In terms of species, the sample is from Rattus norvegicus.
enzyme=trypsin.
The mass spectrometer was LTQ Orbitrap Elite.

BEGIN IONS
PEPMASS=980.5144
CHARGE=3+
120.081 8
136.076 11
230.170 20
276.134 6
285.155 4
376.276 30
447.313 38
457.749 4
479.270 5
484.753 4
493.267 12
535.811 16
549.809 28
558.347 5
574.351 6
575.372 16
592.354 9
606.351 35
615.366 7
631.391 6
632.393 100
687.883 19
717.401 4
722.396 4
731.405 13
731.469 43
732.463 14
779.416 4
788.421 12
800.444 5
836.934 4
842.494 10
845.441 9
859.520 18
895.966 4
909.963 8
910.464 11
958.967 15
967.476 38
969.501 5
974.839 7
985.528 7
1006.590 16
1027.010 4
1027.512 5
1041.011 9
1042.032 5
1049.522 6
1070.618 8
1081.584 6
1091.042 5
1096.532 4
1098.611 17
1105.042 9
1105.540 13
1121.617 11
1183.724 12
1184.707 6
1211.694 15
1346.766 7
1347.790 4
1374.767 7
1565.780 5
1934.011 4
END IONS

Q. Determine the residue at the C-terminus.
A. K, lysine.

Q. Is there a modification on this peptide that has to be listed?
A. Yes. What should be reported: a TMT 6/10/11-plex tag on the N-terminus and a TMT 6/10/11-plex tag on K22.

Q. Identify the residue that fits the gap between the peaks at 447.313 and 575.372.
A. With a residue mass of 128.059, glutamine (Q) matches the gap of 128.059.

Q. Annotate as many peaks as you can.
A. 120.081 imm F | 136.076 imm Y | 230.170 intact tag | 276.134 internal FQ | 285.155 internal QVG | 376.276 y1 | 447.313 y2 | 457.749 b6^2 | 484.753 b7-NH3^2 | 493.267 b7^2 | 549.809 b8^2 | 558.347 y3-NH3 | 574.351 b3 | 575.372 y3 | 606.351 b9^2 | 615.366 y4-NH3 | 632.393 y4 | 687.883 b10^2 | 722.396 b11-H2O^2 | 731.405 b11^2 | 731.469 y5 | 779.416 b12-H2O^2 | 788.421 b12^2 | 800.444 b5 | 836.934 b13-NH3^2 | 842.494 y6-NH3 | 845.441 b13^2 | 859.520 y6 | 909.963 b14^2 | 910.464 b14^2+i | 958.967 b15-NH3^2 | 967.476 b15^2 | 969.501 y15-NH3^2 | 974.839 p-NH3^3 | 985.528 b7 | 1006.590 y7 | 1041.011 b16^2 | 1070.618 a8 | 1081.584 b8-NH3 | 1096.532 b17-NH3^2 | 1098.611 b8 | 1105.042 b17^2 | 1105.540 b17^2+i | 1121.617 y8 | 1211.694 b9 | 1346.766 a10 | 1374.767 b10 | 1565.780 y12

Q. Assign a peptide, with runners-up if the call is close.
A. (+229.16)-TSRPENAIIYSNNEDFQVGQAK(+229.16) - firm

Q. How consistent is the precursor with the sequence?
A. Against the calculated m/z of 980.5136, the error is +0.8 ppm.

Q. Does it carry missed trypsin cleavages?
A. No site was missed.

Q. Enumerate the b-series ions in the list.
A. b3, b5, b6, b7, b8, b9, b10, b11, b12, b13, b14, b15, b16 and b17.

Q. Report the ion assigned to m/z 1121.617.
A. You are looking at y8 at m/z 1121.617, which corresponds to the last 8 residues (DFQVGQAK), charge 1+.